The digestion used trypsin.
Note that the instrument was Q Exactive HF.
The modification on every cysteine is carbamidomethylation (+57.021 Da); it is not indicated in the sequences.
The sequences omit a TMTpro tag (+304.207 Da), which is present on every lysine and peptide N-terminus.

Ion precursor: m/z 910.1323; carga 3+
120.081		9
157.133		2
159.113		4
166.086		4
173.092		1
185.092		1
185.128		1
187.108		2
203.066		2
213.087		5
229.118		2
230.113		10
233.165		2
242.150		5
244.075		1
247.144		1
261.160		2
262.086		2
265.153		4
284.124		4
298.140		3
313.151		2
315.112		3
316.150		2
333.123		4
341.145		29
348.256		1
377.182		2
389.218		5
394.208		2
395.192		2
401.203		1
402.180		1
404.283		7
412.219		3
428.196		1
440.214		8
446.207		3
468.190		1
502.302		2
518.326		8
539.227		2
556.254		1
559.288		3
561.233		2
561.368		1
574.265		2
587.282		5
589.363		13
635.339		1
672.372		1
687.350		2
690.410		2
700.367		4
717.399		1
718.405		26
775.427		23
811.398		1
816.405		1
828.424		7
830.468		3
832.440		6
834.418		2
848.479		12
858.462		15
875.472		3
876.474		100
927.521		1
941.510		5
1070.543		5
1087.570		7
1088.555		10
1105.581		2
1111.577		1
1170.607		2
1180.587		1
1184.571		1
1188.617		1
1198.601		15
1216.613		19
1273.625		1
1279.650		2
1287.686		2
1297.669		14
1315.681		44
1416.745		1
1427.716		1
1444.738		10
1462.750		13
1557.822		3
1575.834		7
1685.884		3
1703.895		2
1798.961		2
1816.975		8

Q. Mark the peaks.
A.
- immonium F, 120.081
- int AI-CO, 157.133
- int SV-CO, 159.113
- y(1), 166.086
- int TA, 173.092
- int PD-CO, 185.092
- int AI, 185.128
- int SV, 187.108
- int DS, 203.066
- int PD, 213.087
- int ID, 229.118
- int FL-CO, 233.165
- int LQ, 242.150
- int CT-H2O, 244.075
- y(2)-H2O, 247.144
- int FL, 261.160
- int CT, 262.086
- y(2), 265.153
- int IDS-H2O, 298.140
- int CTA-H2O, 315.112
- int IDS, 316.150
- int CTA, 333.123
- int PDQ, 341.145
- int FLQ, 389.218
- int TAID, 401.203
- int QLC, 402.180
- b(1), 404.283
- int PDQV, 440.214
- int LCTA, 446.207
- int FLQL, 502.302
- b(2), 518.326
- a(3), 561.368
- int PDQVF, 587.282
- b(3), 589.363
- a(4), 690.410
- int PDQVFL, 700.367
- b(4), 718.405
- b(5), 775.427
- a(6), 848.479
- b(6)-H2O, 858.462
- b(6), 876.474
- b(8)-H2O, 1070.543
- b(8), 1088.555
- a(9), 1188.617
- b(9)-H2O, 1198.601
- b(9), 1216.613
- a(10), 1287.686
- b(10)-H2O, 1297.669
- b(10), 1315.681
- b(11)-H2O, 1444.738
- b(11), 1462.750
- b(12)-H2O, 1557.822
- b(12), 1575.834
- b(13)-H2O, 1685.884
- b(13), 1703.895
- b(14)-H2O, 1798.961
- b(14), 1816.975

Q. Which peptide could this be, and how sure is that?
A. VNAEGTPDQVFLQLCTAIDSVF, near certain, 99%

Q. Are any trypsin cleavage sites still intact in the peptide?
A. It has none.

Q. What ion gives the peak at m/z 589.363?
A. m/z 589.363, ion b(3), the first 3 residues (VNA), charge 1+.

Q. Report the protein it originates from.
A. Adenylate kinase 5 (Ak5, A0A8I6GL77), residues 597 to 618.

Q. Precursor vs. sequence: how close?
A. The error is 0.0 ppm, given a calculated m/z of 910.1323.